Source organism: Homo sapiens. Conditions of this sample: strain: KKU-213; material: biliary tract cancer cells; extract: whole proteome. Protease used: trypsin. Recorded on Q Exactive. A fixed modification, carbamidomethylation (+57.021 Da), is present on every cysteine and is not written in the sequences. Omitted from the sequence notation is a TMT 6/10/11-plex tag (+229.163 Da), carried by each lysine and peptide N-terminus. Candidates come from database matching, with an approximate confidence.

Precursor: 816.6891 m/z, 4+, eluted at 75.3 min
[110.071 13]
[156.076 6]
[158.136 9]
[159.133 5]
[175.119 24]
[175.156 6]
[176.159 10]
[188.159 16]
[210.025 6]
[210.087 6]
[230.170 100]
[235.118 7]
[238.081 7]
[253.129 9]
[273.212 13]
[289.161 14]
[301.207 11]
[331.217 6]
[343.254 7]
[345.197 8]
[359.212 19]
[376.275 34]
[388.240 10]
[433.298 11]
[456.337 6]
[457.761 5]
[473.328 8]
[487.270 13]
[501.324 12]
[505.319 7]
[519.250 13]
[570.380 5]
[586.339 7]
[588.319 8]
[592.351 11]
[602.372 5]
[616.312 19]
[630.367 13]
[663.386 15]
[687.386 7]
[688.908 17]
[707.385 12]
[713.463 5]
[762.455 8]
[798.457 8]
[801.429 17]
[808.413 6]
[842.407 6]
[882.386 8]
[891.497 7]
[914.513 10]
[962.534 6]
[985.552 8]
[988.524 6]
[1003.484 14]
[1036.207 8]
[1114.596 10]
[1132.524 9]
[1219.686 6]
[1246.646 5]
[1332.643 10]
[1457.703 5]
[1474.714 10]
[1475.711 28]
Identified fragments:
376.275	y1 +K
505.319	y2 +E
592.351	y3 +S
663.386	y4 +A
762.455	y5 +V
891.497	y6 +E
962.534	y7 +A
688.908	y9(2+) +GK
359.212	b1 +E
487.270	b2 +Q
616.312	b3 +E
842.407	b5 +PE
707.385	b8(2+) +KVD
331.217	a1
588.319	a3
798.457	internal-PEKVD
230.170	cleaved tag
Suggested sequence: EQEPEKVDTEEDGKAEVASEK
Probability: 99%
Other possibilities: none close
Elemental formula: C128[13C]16H235N29[15N]4O51
Monoisotopic mass: 3262.7228 Da
Precursor mass error: +1.4 ppm
Explained intensity: 40%
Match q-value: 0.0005
From protein: A-kinase anchor protein 12 (AKAP12, Q02952)
Position in protein: 329-349
Organism: Homo sapiens
Residues the ladder does not order: P4-E5, K6-D8, T9-D12, G13-K14